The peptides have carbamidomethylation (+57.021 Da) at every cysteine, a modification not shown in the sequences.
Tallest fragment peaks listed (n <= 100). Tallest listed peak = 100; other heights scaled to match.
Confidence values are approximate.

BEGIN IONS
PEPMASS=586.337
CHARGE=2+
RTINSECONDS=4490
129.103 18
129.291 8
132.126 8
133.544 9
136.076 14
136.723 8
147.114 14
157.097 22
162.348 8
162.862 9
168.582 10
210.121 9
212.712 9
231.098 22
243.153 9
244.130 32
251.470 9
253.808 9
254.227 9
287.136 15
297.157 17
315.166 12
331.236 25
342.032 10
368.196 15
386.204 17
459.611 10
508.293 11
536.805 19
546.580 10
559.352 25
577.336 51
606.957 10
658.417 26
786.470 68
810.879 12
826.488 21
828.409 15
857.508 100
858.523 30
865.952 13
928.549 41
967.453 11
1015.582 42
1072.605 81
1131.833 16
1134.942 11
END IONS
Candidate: VGSAAQVK[+100.0160]ALK (prob. 0.99)
Modifications: succinylation on K8
Formula: C51H90N14O17
Theoretical neutral mass: 1170.6608 Da
Bond coverage: 9 of 10
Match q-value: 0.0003
From protein: ATP synthase subunit alpha, mitochondrial (ATP1, P07251)
Taxon: Saccharomyces cerevisiae
Precursor neutral mass: 1170.659 Da
Order taken from the database: A9-L10
Labelled peaks: [(147.114, "y1"), (331.236, "y3"), (559.352, "y4"), (658.417, "y5"), (786.470, "y6"), (857.508, "y7"), (928.549, "y8"), (1015.582, "y9"), (508.293, "y9^2+"), (1072.605, "y10"), (536.805, "y10^2+"), (157.097, "b2"), (244.130, "b3"), (315.166, "b4"), (386.204, "b5"), (297.157, "b4-H2O"), (368.196, "b5-H2O"), (129.103, "a2"), (577.336, "prec-H2O^2+"), (287.136, "internal GSAA")]

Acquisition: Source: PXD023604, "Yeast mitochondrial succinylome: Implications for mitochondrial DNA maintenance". Sampled organism(s): Saccharomyces cerevisiae. Experimental condition: material: mitochondria (mitoplasts); genotype: wild type; extract: anti-succinyllysine enrichment. Protein digestion was performed with trypsin. Setup: LTQ Orbitrap Elite, HCD.